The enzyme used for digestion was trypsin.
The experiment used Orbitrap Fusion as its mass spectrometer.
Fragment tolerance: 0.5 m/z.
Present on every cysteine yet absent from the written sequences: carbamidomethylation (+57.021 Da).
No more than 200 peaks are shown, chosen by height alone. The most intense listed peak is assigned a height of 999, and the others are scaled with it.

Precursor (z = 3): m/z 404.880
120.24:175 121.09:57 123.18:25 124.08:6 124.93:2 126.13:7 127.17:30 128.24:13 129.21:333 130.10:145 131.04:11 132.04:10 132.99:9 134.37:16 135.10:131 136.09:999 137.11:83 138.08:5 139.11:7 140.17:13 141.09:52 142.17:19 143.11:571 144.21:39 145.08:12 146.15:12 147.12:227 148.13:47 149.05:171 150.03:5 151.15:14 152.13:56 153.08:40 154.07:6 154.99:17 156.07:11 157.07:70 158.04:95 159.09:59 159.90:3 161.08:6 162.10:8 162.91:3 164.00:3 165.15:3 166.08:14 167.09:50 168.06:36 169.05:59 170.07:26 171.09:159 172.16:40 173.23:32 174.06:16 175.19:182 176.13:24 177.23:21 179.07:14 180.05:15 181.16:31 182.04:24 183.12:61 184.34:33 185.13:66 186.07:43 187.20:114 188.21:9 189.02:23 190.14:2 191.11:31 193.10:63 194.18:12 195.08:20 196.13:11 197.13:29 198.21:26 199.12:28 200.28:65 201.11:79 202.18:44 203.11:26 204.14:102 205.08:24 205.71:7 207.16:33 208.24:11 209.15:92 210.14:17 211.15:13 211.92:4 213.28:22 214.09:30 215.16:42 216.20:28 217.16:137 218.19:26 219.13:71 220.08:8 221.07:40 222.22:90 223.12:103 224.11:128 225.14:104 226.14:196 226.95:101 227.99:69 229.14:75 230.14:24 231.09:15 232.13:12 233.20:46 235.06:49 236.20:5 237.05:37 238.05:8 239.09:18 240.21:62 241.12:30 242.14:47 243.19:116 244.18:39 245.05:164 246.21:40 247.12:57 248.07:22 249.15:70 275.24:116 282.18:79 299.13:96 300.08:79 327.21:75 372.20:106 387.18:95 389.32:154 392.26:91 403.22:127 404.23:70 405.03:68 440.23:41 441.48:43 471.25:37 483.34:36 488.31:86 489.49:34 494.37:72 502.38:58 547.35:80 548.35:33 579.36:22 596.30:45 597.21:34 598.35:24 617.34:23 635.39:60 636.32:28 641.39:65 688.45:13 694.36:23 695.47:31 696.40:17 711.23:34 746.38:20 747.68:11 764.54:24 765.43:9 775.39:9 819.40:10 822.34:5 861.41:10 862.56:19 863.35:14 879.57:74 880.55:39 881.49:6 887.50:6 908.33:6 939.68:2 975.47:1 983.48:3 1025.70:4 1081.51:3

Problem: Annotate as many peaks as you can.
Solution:
y1	147.12
y2	275.24
y3	389.32
y4	488.31
y5	635.39
y6	764.54
y7	879.57
b2	221.07
y1-H2O	129.21
y3-NH3	372.20
immonium F	120.24
immonium Y	136.09
y4 isotope	489.49
y5 isotope	636.32
y6 isotope	765.43
y7 isotope	880.55

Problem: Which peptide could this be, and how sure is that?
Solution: YGIDEFVNKK, firm, 99%